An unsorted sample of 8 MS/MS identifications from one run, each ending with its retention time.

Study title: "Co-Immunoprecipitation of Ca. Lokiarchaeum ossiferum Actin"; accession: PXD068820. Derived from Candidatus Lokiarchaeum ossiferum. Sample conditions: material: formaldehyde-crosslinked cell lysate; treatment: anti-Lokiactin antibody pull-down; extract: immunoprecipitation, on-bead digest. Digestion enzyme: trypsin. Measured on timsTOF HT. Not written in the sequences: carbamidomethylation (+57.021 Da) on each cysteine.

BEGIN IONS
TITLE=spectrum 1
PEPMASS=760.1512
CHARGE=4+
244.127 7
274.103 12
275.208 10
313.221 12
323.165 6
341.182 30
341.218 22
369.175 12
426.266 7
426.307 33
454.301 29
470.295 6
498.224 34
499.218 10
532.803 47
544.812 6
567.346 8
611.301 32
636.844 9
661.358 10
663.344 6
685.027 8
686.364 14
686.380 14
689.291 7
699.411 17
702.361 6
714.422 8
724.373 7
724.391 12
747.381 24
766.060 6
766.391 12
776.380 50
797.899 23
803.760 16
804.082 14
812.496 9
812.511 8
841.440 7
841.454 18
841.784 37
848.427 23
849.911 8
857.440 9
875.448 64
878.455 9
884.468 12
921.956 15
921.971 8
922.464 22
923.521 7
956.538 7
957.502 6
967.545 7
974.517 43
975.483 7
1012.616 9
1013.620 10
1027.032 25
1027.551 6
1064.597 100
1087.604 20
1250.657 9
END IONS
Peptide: EGSLELIDKPIFTTGDAYLVVNEEEKK 99%
Assignments:
875.448: y7
776.380: y6
974.517: y8
841.784: y22³⁺ isotope
498.224: b5-H2O
611.301: b6-H2O
341.182: DKP internal
1027.032: y18²⁺
747.381: y13²⁺
848.427: y15²⁺
797.899: y14²⁺
922.464: y16²⁺ isotope
1087.604: y9
841.454: y22³⁺
803.760: y21³⁺
921.956: y16²⁺
369.175: b4-H2O
724.391: b7-H2O
766.391: y20³⁺ isotope
884.468: y23³⁺
274.103: b3
275.208: y2
661.358: y11²⁺
1250.657: y10
685.027: y18³⁺
470.295: LIDK internal
957.502: y8-NH3
766.060: y20³⁺
tR = 55.8 min

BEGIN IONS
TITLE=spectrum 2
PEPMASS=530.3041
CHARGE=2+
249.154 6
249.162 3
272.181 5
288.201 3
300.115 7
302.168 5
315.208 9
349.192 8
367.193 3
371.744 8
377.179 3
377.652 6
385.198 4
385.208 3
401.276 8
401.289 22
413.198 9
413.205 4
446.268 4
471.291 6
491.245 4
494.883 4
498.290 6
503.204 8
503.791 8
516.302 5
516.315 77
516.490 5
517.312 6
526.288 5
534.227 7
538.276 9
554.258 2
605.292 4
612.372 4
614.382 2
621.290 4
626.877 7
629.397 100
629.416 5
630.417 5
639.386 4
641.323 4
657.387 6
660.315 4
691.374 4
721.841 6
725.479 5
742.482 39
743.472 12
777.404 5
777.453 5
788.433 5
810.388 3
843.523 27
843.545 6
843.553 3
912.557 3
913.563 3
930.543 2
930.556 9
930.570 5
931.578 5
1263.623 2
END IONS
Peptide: ESTLIDILR 99%
Assignments:
629.397: y5
516.315: y4
742.482: y6
843.523: y7
401.289: y3
315.208: y5²⁺
930.556: y8
371.744: y6²⁺
300.115: b3-H2O
302.168: STL internal
526.288: b5-H2O
612.372: y5-NH3
413.205: b4-H2O
641.323: b6-H2O
288.201: y2
912.557: y8-H2O
tR = 52.2 min

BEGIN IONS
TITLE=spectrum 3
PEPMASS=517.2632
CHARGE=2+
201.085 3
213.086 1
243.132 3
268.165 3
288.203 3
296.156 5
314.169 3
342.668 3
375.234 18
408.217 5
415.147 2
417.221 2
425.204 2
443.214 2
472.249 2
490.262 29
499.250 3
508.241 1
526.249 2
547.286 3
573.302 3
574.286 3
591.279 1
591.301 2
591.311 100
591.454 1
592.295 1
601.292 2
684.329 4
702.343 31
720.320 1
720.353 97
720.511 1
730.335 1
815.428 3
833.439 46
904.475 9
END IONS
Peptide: EALETDSIR 99%
Assignments:
591.311: y5
720.353: y6
833.439: y7
702.343: y6-H2O
490.262: y4
375.234: y3
904.475: y8
296.156: y5²⁺
408.217: y7-H2O²⁺
815.428: y7-H2O
573.302: y5-H2O
288.203: y2
574.286: y5-NH3
243.132: LE internal
314.169: b3
201.085: b2
425.204: b4-H2O
417.221: y7²⁺
526.249: b5-H2O
443.214: b4
472.249: y4-H2O
tR = 26.0 min

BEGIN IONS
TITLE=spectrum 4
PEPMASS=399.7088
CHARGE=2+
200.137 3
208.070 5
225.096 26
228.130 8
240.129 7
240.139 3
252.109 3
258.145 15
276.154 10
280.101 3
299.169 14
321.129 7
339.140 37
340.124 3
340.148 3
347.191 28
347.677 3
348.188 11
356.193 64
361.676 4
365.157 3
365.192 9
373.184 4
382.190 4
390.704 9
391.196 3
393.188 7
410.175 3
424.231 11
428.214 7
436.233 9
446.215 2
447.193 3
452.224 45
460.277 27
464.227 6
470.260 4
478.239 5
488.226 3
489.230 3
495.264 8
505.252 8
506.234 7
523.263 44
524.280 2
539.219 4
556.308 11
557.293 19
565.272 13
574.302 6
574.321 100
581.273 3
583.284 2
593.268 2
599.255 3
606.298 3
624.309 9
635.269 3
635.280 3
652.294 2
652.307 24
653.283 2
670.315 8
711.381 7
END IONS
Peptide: SHNLAEK 99%
Assignments:
574.321: y5
356.193: y6²⁺
452.224: b4
523.263: b5
339.140: b3
347.191: y3
460.277: y4
225.096: b2
652.307: b6
557.293: y5-NH3
258.145: y2-H2O
299.169: NLA internal
424.231: a4
556.308: y5-H2O
276.154: y2
436.233: HNLA internal
390.704: precursor-H2O²⁺
624.309: a6
365.192: HNL internal
505.252: b5-H2O
495.264: a5
428.214: NLAE internal
506.234: b5-NH3
321.129: b3-H2O
711.381: y6
635.280: b6-NH3
252.109: HN internal
391.196: precursor-NH3²⁺
347.677: y6-NH3²⁺
tR = 10.0 min

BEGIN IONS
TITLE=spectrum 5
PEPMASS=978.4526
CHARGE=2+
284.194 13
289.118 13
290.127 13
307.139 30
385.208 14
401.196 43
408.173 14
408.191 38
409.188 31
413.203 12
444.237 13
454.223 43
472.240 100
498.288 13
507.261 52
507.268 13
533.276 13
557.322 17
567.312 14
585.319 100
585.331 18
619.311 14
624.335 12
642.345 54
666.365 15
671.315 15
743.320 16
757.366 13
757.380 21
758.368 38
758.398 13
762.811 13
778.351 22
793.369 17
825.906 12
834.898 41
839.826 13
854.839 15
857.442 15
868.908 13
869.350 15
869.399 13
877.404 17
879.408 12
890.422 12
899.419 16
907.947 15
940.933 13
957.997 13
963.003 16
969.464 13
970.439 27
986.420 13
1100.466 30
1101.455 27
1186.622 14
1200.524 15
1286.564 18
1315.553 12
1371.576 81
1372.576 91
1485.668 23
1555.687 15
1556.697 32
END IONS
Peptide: SAEIALGDVDDEAYVTCK 99%
Assignments:
585.319: b6
472.240: b5
1372.576: y12 isotope
1371.576: y12
642.345: b7
507.261: y4
454.223: b5-H2O
401.196: b4
834.898: y15²⁺
408.191: y3
307.139: y2
1100.466: y9
778.351: y14²⁺
1286.564: b13
899.419: y16²⁺
1555.687: y14
567.312: b6-H2O
385.208: AEIA internal
757.366: b8
890.422: y16-H2O²⁺
624.335: b7-H2O
tR = 44.0 min

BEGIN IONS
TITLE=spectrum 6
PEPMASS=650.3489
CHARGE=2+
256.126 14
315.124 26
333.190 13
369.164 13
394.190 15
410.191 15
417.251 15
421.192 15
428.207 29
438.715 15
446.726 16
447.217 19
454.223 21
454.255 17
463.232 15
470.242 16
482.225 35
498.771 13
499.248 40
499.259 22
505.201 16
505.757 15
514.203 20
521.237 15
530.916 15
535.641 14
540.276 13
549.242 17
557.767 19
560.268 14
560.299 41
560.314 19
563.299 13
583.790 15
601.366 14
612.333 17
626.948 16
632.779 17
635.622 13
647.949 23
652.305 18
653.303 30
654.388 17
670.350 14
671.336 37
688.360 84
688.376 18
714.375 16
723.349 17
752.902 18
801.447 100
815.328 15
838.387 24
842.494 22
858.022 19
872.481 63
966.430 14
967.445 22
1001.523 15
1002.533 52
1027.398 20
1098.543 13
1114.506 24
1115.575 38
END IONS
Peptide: LANEAIQLDQGK 99%
Assignments:
801.447: y7
688.360: y6
872.481: y8
560.299: y5
499.248: b5
1115.575: y10
671.336: y6-NH3
482.225: b5-NH3
428.207: b4
447.217: y4
612.333: b6
1001.523: y9
670.350: y6-H2O
1098.543: y10-NH3
tR = 31.3 min

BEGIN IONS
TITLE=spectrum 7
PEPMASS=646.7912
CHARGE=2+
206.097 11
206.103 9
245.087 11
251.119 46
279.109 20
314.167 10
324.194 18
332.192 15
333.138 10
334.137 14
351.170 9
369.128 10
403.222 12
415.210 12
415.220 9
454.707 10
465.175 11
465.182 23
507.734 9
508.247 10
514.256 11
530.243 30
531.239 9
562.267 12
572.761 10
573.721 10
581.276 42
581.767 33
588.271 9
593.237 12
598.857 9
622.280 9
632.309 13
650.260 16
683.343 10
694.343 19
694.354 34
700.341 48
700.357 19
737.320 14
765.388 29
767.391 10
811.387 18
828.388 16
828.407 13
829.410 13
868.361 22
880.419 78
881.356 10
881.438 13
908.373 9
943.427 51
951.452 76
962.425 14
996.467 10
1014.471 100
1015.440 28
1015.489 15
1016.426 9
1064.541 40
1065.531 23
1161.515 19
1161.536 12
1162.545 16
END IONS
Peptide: MFADQGIDHMK 99%
Assignments:
1014.471: y9
943.427: y8
700.341: y6
251.119: a2
581.276: y10²⁺
530.243: y4
1015.440: b9
465.182: b4
811.387: y7-NH3
1162.545: y10 isotope
650.260: b6
334.137: FAD internal
829.410: y7 isotope
828.407: y7
593.237: b5
1161.536: y10
415.210: y3
996.467: y9-H2O
572.761: y10-NH3²⁺
507.734: y9²⁺
tR = 31.2 min

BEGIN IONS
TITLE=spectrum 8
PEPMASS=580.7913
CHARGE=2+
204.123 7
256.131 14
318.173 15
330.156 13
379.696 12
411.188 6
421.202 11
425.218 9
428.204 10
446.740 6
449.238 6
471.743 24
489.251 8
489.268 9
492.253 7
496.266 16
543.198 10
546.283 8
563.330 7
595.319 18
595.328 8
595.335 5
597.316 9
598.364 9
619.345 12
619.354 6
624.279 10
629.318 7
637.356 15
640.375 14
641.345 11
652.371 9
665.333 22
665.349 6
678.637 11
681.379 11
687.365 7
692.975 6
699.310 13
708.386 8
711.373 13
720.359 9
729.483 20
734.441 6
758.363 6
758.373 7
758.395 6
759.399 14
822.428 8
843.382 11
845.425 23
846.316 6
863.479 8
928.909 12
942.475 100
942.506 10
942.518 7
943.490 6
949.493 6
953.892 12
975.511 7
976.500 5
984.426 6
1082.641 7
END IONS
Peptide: AFPSYVAFMK 99%
Assignments:
942.475: y8
471.743: y8²⁺
845.425: y7
665.333: b6
496.266: y4
379.696: y6²⁺
425.218: y3
595.328: y5
758.395: y6
tR = 50.8 min